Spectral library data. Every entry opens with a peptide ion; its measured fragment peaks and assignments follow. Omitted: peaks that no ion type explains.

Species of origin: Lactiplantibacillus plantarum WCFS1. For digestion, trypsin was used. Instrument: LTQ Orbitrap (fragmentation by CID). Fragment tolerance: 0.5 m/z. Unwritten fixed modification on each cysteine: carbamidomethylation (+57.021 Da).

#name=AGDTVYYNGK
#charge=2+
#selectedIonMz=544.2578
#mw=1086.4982
(644.2,100) "y5"
(535.1,84) "p-H2O^2"
(645.2,26) "y5 iso1"
(426.2,24) "b5-H2O"
(444.1,22) "b5"
(743.4,21) "y6"
(481.4,15) "y4"
(607.3,13) "b6"
(318.3,5) "y3"
(844.5,5) "y7"
(427.1,5) "b5-H2O iso1"
(867.3,4) "b8-NH3"
(589.3,4) "b6-H2O"
(345.1,4) "b4"
(244.2,3) "b3"
(445.1,3) "b5 iso1"
END
Assignment confidence: 99%